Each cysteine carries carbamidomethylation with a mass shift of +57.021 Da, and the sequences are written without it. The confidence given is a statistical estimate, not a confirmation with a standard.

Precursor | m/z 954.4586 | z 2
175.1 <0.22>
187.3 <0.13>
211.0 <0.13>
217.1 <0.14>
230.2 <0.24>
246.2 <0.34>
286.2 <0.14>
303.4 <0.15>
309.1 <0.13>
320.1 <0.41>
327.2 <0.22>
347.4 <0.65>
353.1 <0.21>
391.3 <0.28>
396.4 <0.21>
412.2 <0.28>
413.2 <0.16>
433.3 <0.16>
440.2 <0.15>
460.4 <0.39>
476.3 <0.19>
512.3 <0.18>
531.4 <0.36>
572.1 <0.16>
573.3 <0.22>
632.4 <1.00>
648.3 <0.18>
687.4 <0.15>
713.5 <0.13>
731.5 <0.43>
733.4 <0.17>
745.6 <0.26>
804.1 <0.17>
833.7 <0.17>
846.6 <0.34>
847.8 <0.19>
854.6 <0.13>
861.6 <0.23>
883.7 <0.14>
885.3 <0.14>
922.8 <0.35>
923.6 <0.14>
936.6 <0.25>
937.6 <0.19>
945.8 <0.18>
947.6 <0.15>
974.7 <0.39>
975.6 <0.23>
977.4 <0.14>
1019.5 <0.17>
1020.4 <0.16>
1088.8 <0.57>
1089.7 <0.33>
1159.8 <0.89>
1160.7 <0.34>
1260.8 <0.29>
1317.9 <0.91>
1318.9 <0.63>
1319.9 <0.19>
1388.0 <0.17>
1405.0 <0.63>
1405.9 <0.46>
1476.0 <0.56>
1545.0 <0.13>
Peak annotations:
175.1	y1
246.2	y2
347.4	y3
460.4	y4
531.4	y5
632.4	y6
731.5	y7
846.6	y8
974.7	y9
1088.8	y10
1159.8	y11
1260.8	y12
1317.9	y13
1405.0	y14
1476.0	y15
286.2	b3
433.3	b4
648.3	b7
573.3	b6-H2O
476.3	a5
945.8	precursor-H2O²⁺
975.6	y9 iso1
1089.7	y10 iso1
1160.7	y11 iso1
1318.9	y13 iso1
1405.9	y14 iso1
Peptide candidates:
  IN[+0.9840]GM[+15.9949]ASGTANQDVTALTAR | 0.95
Modifications: deamidation on N2 and oxidation on M4 | Theoretical neutral mass: 1906.9055 Da | Error: -1.5 ppm | Cleavages seen: 16 of 18 | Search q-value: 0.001 | From protein: SLH family protein (DR_1124, Q9RVA5) | Protein positions: 143-161 | Residues the ladder does not order: I1-G3

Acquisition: The protease used was trypsin. Peptides were fragmented with HCD. Fragment masses are of low resolution, good to about 0.5 m/z.